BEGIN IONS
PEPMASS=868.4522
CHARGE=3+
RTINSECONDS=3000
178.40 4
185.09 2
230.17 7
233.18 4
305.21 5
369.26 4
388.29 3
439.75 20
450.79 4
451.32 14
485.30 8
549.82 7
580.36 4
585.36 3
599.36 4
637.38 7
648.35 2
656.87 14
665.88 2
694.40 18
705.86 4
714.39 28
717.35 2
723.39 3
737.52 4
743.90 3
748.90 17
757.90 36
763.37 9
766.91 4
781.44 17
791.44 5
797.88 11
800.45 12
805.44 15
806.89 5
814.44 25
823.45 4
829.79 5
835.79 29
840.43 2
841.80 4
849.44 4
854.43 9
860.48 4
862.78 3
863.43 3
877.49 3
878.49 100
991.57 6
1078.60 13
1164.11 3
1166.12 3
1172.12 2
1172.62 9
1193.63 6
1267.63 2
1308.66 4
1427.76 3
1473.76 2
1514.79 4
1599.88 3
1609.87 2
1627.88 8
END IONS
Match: [TMTpro]-K[TMTpro]YS[Phospho]EVDDSLPSGGEK[TMTpro]
Posterior probability: 0.99
Other possibilities: none in contention
Mods: a TMTpro tag on the N-terminus, a TMTpro tag on K1, phosphorylation on S3 and a TMTpro tag on K15; Chemical formula: C92[13C]21H183N20[15N]6O40P; Calculated mass: 2602.3349 Da; Precursor mass error: -0.1 ppm; Bonds covered: 12 of 14; Source protein: CTD small phosphatase-like protein 2 (CTDSPL2, Q05D32); Residues: 26-40; Neutral mass: 2602.335 Da; Order not shown by the fragments: S3-V5
Interpreted peaks: 185.09 [int(PS)]; 305.21 [tag ion]; 369.26 [b1++]; 439.75 [y6++]; 450.79 [b2++]; 451.32 [y1]; 485.30 [b3-H3PO4++]; 549.82 [b4-H3PO4++]; 580.36 [y2]; 599.36 [b5-H3PO4++]; 637.38 [y3]; 648.35 [b5++]; 656.87 [b6-H3PO4++]; 694.40 [y4]; 705.86 [b6++]; 714.39 [b7-H3PO4++]; 737.52 [b1]; 757.90 [b8-H3PO4++]; 763.37 [b7++]; 781.44 [y5]; 797.88 [b8-H2O++]; 806.89 [b8++]; 814.44 [b9-H3PO4++]; 835.79 [precursor-H3PO4+++]; 854.43 [b9-H2O++]; 860.48 [y6-H2O]; 862.78 [precursor-NH3+++]; 863.43 [b9++]; 878.49 [y6]; 991.57 [y7]; 1078.60 [y8]; 1193.63 [y9]; 1308.66 [y10]; 1427.76 [b7-H3PO4]; 1514.79 [b8-H3PO4]; 1627.88 [b9-H3PO4]

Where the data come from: The sample was taken from Homo sapiens. Sample details: extract: phosphopeptide enrichment (Fe-NTA). The proteins had been digested by trypsin. Peptides were fragmented with HCD and the spectra were recorded on Orbitrap Fusion Lumos.